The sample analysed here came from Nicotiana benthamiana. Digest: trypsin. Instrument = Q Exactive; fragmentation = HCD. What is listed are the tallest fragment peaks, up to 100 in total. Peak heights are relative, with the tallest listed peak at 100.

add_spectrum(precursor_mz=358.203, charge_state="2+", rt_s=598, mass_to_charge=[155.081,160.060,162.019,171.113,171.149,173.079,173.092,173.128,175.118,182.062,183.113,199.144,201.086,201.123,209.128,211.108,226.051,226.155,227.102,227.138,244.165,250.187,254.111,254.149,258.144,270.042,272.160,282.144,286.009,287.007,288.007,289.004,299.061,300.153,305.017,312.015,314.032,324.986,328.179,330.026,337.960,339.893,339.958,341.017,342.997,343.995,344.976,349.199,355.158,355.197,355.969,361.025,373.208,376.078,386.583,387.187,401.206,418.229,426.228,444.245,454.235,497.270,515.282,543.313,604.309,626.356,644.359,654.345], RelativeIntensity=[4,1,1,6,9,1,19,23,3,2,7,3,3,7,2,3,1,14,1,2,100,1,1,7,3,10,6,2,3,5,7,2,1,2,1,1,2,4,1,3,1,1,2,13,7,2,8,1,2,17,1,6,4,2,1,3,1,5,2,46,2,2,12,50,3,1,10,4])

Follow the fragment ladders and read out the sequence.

The 2+ precursor ion, m/z 358.203, has neutral mass 714.391 Da.

Here is the y series, read from the C-terminus and starting from water plus a proton (19.018):
y2 244.165: +225.147 = possibly K + P (order not shown)
y3 373.208: +129.043 = E
y4 444.245: +71.037 = A
y5 543.313: +99.068 = V
y6 644.359: +101.046 = T
Last y ion to whole peptide (MH+): 71.04 = A

From a start of one proton (1.007), the b ions read from the N-terminal end:
b2 173.092: +172.085 = possibly A + T (order not shown)
b3 272.160: +99.068 = V

That gives ATVAE<225.147>; these steps do not settle the rest.

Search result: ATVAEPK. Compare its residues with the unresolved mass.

The gap of 225.147 is PK, calculated 225.148.
The peptide's calculated mass is 714.391 Da.

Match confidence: almost certain, 98%
Matched peaks:
244.165	y2
373.208	y3
444.245	y4
543.313	y5
644.359	y6
173.092	b2
272.160	b3
226.155	y2-18
227.138	y2-17
355.197	y3-18
626.356	y6-18
155.081	b2-18
254.149	b3-18
349.199	parent-18^2+
171.113	internal VA
173.128	internal TV-28
183.113	internal TV-18
201.086	internal AE
201.123	internal TV
227.102	internal EP
282.144	internal VAE-18
300.153	internal VAE
401.206	internal TVAE